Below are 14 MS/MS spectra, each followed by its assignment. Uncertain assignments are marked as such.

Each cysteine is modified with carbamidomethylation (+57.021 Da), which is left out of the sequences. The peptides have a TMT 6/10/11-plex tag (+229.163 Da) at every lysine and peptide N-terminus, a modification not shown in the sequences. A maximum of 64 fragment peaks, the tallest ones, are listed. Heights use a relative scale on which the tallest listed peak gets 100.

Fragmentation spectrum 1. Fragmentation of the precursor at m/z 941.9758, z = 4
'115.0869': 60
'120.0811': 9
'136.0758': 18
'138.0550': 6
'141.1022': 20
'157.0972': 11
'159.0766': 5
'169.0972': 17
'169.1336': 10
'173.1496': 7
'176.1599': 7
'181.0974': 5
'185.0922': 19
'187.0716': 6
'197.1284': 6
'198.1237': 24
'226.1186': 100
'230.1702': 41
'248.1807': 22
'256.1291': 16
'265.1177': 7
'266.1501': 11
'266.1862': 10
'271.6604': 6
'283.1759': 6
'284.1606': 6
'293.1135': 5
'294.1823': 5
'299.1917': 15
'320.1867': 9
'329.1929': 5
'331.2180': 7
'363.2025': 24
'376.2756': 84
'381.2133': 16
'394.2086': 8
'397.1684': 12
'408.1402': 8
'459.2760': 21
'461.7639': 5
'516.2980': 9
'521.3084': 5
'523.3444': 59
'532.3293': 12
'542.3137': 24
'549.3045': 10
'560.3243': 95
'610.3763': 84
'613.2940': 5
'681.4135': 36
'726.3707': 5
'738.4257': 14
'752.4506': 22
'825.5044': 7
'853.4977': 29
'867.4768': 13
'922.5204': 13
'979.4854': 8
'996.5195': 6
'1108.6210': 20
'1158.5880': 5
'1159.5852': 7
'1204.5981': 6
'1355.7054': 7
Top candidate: no confident match

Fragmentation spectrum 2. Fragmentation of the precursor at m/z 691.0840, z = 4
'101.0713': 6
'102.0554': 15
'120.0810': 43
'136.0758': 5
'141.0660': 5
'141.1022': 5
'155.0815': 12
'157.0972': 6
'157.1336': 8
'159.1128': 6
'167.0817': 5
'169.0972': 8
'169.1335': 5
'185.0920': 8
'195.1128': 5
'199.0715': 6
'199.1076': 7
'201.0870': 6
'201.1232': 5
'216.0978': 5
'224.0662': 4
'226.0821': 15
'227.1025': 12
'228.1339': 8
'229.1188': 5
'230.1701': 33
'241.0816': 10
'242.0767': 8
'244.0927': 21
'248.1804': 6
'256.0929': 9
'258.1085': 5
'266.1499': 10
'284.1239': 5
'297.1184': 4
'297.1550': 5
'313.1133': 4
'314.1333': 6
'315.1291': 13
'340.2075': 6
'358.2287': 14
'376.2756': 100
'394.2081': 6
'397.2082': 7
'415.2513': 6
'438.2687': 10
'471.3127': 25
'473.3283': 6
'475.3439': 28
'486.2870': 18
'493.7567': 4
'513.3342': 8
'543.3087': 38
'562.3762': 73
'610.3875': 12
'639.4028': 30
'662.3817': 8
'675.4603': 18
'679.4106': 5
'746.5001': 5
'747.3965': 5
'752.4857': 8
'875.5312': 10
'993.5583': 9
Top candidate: AGGAGFGT[+79.9663]DGDDQEAINEAISVK selected as M+1 (firm)
Ion assignments: 101.0713 imm. Q, 102.0554 imm. E, 120.0810 imm. F, 201.0870 int EA, 201.1232 int IS, 216.0978 int DQ-CO, 228.1339 int IN, 230.1701 tag ion, 244.0927 int DQ, 258.1085 int QE, 297.1184 int NEA-H2O, 315.1291 int NEA, 358.2287 b2, 376.2756 y1, 415.2513 b3, 438.2687 y6^2, 475.3439 y2, 486.2870 b4, 543.3087 b5, 562.3762 y3, 675.4603 y4, 746.5001 y5, 747.3965 b7, 875.5312 y6

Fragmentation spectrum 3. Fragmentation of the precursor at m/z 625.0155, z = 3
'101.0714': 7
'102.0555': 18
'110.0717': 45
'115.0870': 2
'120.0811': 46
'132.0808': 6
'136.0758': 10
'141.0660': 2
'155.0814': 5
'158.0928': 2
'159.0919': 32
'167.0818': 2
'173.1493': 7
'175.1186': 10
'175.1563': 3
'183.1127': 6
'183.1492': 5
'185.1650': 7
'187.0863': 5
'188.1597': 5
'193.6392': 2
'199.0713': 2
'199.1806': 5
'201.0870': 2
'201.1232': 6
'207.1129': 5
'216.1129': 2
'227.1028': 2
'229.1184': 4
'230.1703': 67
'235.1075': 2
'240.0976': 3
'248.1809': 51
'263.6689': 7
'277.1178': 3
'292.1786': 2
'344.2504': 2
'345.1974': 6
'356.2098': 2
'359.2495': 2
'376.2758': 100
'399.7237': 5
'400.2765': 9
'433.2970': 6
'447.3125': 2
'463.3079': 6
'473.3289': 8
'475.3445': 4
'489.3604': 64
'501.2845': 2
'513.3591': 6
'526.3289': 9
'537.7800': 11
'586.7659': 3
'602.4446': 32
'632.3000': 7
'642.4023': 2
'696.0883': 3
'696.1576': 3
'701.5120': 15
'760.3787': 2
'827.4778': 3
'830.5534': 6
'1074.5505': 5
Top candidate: RAS[+79.9663]GQSFEVILK (firm)
Ion assignments: 101.0714 imm. Q, 102.0555 imm. E, 120.0811 imm. F, 193.6392 b1^2, 201.1232 int EV-CO, 207.1129 int SF-CO, 229.1184 int EV, 230.1703 tag ion, 235.1075 int SF, 263.6689 b3-H3PO4^2, 277.1178 int FE, 292.1786 b4-H3PO4^2, 356.2098 b5-H3PO4^2, 359.2495 y1-NH3, 376.2758 y1, 399.7237 b6-H3PO4^2, 489.3604 y2, 526.3289 b3-H3PO4, 537.7800 b8-H3PO4^2, 586.7659 b8^2, 602.4446 y3, 701.5120 y4, 830.5534 y5, 1074.5505 b8-H3PO4

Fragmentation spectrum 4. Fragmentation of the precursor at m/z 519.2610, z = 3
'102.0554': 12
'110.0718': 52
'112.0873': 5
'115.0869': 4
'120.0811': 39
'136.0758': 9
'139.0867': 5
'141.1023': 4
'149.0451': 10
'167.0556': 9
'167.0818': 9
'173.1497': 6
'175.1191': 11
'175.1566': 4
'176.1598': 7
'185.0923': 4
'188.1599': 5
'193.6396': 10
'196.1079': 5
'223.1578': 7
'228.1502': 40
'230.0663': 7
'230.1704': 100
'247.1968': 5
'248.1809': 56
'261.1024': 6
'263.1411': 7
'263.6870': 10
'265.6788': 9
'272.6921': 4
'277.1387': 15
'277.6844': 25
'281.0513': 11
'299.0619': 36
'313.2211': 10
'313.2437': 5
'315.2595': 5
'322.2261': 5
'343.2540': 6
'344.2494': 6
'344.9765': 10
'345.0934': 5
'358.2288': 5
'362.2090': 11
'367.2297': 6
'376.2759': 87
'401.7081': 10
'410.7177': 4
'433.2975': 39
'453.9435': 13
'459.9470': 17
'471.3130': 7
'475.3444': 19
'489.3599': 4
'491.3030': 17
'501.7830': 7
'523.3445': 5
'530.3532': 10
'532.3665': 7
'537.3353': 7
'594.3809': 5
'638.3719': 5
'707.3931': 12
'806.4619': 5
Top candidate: RS[+79.9663]VVS[+79.9663]FDK (firm)
Ion assignments: 112.0873 imm. R-NH3, 120.0811 imm. F, 193.6396 b1^2, 228.1502 b2-H3PO4^2, 230.1704 tag ion, 277.1387 b2^2, 277.6844 b3-H3PO4^2, 376.2759 y1, 410.7177 b5-H3PO4^2, 491.3030 y2, 638.3719 y3, 707.3931 y4-H3PO4, 806.4619 y5-H3PO4

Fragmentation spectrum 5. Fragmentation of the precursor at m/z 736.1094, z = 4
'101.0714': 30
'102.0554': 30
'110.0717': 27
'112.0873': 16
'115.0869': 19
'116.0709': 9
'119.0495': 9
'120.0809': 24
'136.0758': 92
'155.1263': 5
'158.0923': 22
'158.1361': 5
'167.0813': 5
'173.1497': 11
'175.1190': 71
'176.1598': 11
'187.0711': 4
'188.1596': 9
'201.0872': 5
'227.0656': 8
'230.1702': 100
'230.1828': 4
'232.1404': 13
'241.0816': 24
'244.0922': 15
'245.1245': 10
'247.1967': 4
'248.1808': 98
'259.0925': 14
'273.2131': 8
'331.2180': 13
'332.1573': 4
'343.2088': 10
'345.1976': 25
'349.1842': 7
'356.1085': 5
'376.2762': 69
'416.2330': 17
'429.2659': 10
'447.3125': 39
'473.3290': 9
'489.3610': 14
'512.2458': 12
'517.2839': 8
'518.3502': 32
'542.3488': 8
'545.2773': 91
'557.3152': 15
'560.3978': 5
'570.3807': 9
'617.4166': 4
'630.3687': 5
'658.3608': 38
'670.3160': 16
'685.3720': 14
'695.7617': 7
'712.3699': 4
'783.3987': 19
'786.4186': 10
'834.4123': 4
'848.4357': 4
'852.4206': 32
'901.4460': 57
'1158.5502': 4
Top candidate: DAELQDQEFGKRDS[+79.9663]LGTYSSR selected as M+1 (firm)
Ion assignments: 101.0714 imm. Q, 102.0554 imm. E, 112.0873 imm. R-NH3, 120.0809 imm. F, 136.0758 imm. Y, 158.0923 y1-NH3, 175.1190 y1, 201.0872 int AE, 230.1702 tag ion, 244.0922 int QD, 245.1245 y2-NH3, 332.1573 y3-NH3, 345.1976 b1, 349.1842 y3, 416.2330 b2, 512.2458 y4, 517.2839 a3, 545.2773 b3, 630.3687 a4, 658.3608 b4, 670.3160 y6, 783.3987 y7, 786.4186 b5, 852.4206 y8-H3PO4, 901.4460 b6, 1158.5502 b8

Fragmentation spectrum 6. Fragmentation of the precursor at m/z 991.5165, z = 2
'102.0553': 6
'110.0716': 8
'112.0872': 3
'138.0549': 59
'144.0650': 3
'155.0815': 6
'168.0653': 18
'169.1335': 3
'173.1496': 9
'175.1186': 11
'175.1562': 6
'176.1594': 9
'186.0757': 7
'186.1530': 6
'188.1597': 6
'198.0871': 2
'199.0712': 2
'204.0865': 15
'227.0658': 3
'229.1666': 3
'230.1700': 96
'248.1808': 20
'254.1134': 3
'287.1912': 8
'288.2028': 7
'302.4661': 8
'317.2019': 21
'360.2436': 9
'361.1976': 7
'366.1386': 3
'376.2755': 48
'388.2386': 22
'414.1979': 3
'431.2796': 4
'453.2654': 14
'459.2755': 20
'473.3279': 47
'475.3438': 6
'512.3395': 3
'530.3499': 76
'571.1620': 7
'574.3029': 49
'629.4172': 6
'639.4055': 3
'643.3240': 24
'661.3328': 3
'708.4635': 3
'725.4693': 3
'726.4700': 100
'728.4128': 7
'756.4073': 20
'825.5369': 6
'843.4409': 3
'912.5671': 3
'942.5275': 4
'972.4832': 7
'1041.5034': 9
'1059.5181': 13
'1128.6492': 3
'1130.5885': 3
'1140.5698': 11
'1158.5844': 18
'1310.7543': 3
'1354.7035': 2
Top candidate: SAADS[+79.9663]ISESVPVGPK (fair) / SAADSIS[+79.9663]ESVPVGPK (speculative)
Ion assignments for the leading candidate: 102.0553 imm. E, 155.0815 int GP, 230.1700 tag ion, 317.2019 b1, 360.2436 a2, 376.2755 y1, 388.2386 b2, 431.2796 a3, 459.2755 b3, 473.3279 y2, 512.3395 y3-H2O, 530.3499 y3, 574.3029 b4, 629.4172 y4, 643.3240 b5-H3PO4, 726.4700 y5, 756.4073 b6-H3PO4, 825.5369 y6, 843.4409 b7-H3PO4, 912.5671 y7, 942.5275 prec-H3PO4^2, 972.4832 b8-H3PO4, 1059.5181 b9-H3PO4, 1128.6492 y9, 1158.5844 b10-H3PO4, 1310.7543 y11-H3PO4, 1354.7035 b12-H3PO4

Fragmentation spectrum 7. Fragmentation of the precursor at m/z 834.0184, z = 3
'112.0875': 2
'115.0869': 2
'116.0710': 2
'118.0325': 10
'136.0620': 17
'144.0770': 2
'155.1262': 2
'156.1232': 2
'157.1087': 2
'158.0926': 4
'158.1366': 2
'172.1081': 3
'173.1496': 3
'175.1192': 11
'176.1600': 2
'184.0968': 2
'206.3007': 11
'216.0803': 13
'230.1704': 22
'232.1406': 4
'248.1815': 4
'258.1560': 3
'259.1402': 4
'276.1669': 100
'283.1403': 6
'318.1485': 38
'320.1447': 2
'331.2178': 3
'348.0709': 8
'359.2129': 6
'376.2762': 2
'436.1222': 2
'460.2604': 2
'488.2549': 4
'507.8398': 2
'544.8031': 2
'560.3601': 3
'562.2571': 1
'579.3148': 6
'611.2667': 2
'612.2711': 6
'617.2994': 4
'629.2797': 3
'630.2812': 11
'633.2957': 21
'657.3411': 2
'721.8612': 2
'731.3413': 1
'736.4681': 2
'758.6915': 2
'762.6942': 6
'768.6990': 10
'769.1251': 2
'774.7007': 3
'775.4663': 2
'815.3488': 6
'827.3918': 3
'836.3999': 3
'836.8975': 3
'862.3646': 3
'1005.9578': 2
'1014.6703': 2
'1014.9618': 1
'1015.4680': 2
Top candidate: EEENKS[+79.9663]SS[+79.9663]EGGDAGNDTR (tentative) / EEENKS[+79.9663]S[+79.9663]SEGGDAGNDTR (tentative) / EEENKSS[+79.9663]S[+79.9663]EGGDAGNDTR (speculative)
Ion assignments for the leading candidate: 112.0875 imm. R-NH3, 157.1087 y1-H2O, 158.0926 y1-NH3, 175.1192 y1, 230.1704 tag ion, 258.1560 y2-H2O, 259.1402 y2-NH3, 276.1669 y2, 331.2178 a1, 359.2129 b1, 460.2604 a2, 488.2549 b2, 544.8031 b5^2, 562.2571 y5, 579.3148 b6-H3PO4^2, 617.2994 b3, 633.2957 y6, 731.3413 b4, 862.3646 y9

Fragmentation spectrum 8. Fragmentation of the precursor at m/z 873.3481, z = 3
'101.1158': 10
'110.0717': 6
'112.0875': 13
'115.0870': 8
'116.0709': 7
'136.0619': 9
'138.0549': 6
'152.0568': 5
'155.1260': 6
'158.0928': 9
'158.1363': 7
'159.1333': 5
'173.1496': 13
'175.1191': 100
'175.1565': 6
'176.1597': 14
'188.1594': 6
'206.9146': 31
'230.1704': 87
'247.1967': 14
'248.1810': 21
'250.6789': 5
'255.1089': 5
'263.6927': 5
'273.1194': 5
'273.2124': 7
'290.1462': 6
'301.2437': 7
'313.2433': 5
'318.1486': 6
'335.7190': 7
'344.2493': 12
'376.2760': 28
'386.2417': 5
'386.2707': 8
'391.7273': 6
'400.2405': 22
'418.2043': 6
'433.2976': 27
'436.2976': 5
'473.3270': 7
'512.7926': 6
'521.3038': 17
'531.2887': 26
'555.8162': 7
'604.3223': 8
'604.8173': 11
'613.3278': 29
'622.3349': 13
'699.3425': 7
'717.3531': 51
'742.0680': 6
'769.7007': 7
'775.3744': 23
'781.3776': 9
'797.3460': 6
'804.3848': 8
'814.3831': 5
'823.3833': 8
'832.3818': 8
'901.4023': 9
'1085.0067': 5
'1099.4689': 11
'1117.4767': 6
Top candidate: RRQEIES[+79.9663]DS[+79.9663]ES[+79.9663]DGELQDR (firm)
Ion assignments: 112.0875 imm. R-NH3, 158.0928 y1-NH3, 175.1191 y1, 230.1704 tag ion, 273.1194 y2-NH3, 290.1462 y2, 335.7190 b3^2, 386.2707 b1, 391.7273 b4-NH3^2, 400.2405 b4^2, 418.2043 y3, 512.7926 b6-NH3^2, 521.3038 b6^2, 531.2887 y4, 555.8162 b7-H3PO4^2, 613.3278 b8-H3PO4^2, 699.3425 y6-H2O, 717.3531 y6, 832.3818 y7, 901.4023 y8-H3PO4

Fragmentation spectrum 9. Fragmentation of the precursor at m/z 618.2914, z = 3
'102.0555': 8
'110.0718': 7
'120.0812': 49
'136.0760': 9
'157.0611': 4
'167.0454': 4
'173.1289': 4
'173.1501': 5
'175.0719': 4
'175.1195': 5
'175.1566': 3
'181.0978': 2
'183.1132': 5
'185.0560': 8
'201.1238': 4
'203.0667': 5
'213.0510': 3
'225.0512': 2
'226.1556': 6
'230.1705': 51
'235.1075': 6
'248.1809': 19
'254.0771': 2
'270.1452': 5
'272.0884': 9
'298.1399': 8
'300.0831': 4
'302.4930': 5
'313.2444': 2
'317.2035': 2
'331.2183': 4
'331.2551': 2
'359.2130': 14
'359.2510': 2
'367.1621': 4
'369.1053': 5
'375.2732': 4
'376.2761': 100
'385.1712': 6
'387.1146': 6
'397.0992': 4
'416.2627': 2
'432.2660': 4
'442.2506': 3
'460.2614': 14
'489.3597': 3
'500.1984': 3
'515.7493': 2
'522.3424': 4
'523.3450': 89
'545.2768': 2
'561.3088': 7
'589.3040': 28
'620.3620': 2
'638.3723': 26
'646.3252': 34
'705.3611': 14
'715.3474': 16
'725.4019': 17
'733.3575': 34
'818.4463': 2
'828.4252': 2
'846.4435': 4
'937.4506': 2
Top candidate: ETEGSLS[+79.9663]DSDFK (firm)
Ion assignments: 102.0555 imm. E, 120.0812 imm. F, 173.1289 int SL-CO, 175.0719 int DS-CO, 183.1132 int SL-H2O, 185.0560 int DS-H2O, 201.1238 int SL, 203.0667 int DS, 230.1705 tag ion, 331.2183 a1, 359.2130 b1, 359.2510 y1-NH3, 376.2761 y1, 432.2660 a2, 442.2506 b2-H2O, 460.2614 b2, 523.3450 y2, 561.3088 a3, 589.3040 b3, 620.3620 y3-H2O, 638.3723 y3, 646.3252 b4, 705.3611 a5, 715.3474 b5-H2O, 725.4019 y4, 733.3575 b5, 818.4463 a6, 828.4252 b6-H2O, 846.4435 b6

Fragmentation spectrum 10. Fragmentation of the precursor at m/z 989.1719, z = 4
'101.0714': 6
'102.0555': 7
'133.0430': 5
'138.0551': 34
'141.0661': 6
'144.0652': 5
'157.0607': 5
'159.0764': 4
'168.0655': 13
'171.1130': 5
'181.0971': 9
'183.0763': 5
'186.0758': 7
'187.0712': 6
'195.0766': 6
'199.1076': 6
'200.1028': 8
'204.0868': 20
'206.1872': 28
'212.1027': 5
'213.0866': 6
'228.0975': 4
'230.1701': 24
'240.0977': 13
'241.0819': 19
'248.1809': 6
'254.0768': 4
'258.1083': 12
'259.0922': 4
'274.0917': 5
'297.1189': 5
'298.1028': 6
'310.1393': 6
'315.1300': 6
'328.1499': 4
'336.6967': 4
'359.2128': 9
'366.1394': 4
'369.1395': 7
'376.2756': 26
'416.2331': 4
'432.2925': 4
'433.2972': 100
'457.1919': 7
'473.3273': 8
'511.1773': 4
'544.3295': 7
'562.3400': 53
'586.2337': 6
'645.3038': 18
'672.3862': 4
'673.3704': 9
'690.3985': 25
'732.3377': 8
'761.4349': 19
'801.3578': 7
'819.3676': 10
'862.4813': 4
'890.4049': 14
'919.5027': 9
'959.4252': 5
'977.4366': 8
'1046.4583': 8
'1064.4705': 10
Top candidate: no peptide assigned

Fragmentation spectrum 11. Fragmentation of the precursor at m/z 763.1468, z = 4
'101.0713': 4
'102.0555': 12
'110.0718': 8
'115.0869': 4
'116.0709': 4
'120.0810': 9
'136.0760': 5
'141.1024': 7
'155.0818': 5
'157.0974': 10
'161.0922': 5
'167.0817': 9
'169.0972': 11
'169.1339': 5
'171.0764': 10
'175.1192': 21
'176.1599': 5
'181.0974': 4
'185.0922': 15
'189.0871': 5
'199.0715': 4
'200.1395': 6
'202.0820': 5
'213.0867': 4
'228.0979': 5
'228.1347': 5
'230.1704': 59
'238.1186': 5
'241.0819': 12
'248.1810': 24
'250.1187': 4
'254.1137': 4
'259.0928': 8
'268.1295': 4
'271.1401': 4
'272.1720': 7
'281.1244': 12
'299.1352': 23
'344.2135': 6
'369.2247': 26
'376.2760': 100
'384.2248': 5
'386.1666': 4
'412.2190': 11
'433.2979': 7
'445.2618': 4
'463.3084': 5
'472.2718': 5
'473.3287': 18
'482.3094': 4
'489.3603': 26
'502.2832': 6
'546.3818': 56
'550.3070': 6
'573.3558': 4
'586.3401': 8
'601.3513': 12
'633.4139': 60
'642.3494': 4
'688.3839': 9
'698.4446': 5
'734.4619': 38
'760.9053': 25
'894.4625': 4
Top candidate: unknown

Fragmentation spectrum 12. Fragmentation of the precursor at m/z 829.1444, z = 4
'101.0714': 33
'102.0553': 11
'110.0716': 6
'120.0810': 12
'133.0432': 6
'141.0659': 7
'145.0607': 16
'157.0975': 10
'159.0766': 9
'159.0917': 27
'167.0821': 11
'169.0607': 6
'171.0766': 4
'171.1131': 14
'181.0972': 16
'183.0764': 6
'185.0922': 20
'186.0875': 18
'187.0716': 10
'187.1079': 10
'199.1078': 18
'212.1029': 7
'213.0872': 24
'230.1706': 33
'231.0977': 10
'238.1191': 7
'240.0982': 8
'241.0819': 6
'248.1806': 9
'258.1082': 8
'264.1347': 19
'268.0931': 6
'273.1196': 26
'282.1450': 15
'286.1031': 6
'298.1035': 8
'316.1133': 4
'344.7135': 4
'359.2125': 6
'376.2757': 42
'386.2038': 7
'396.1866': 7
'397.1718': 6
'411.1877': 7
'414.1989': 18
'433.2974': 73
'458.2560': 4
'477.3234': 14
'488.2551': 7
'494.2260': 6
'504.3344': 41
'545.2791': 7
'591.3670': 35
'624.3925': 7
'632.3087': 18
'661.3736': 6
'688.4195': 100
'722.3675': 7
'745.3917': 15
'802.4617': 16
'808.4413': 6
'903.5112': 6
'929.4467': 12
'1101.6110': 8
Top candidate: no confident match

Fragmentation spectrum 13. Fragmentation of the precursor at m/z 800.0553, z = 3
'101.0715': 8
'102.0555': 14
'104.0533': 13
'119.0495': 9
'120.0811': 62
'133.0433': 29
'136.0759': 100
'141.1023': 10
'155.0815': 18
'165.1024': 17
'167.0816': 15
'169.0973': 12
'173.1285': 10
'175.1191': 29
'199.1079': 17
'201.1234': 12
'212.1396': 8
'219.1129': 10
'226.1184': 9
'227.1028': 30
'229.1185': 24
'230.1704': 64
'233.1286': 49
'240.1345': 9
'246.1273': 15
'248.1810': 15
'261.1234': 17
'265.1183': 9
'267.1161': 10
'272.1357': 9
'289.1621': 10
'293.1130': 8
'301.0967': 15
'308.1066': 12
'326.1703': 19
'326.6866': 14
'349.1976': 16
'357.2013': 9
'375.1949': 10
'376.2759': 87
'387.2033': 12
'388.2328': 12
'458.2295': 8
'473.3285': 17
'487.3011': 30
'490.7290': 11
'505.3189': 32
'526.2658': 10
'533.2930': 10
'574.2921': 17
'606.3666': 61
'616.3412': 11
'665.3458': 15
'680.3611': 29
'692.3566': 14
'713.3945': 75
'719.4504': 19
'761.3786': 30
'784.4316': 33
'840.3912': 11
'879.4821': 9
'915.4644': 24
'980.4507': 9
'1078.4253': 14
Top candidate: NFSNS[+79.9663]PGPYVFCITEK (firm)
Ion assignments: 102.0555 imm. E, 120.0811 imm. F, 133.0433 imm. C(cam), 136.0759 imm. Y, 230.1704 tag ion, 376.2759 y1, 487.3011 y2-H2O, 505.3189 y2, 606.3666 y3, 692.3566 b4, 719.4504 y4, 761.3786 b5-H3PO4, 879.4821 y5

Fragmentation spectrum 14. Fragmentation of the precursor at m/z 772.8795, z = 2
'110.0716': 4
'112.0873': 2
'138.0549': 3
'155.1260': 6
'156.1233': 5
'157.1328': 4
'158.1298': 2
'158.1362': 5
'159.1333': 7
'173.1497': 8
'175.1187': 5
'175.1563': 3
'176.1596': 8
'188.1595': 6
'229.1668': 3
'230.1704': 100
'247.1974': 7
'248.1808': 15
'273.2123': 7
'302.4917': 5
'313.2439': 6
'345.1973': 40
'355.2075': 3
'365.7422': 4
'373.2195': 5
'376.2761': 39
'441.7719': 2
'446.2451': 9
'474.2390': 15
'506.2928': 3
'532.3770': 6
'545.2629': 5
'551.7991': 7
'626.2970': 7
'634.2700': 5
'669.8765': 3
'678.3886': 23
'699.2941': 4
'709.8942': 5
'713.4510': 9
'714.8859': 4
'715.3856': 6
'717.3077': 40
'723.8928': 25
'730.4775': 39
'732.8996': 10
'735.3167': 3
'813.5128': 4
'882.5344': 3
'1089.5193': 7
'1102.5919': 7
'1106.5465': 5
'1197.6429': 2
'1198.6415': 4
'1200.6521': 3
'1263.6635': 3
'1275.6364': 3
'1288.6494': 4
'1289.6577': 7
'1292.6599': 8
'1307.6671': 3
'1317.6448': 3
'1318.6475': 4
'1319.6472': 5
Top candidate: DECT[+79.9663]PTRK (firm)
Ion assignments: 112.0873 imm. R-NH3, 230.1704 tag ion, 345.1973 b1, 355.2075 int PTR, 365.7422 y4^2, 376.2761 y1, 446.2451 a2, 474.2390 b2, 532.3770 y2, 551.7991 y7-H3PO4^2, 634.2700 b3, 713.4510 y4-NH3, 717.3077 b4-H3PO4, 723.8928 prec-H3PO4^2, 730.4775 y4, 813.5128 y5-H3PO4, 1102.5919 y7-H3PO4

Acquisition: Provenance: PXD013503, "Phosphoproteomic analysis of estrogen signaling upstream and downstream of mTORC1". Sample origin: Homo sapiens. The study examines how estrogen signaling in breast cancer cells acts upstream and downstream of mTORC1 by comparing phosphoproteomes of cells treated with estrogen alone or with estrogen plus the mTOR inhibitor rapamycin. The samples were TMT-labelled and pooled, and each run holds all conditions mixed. Run on Q Exactive.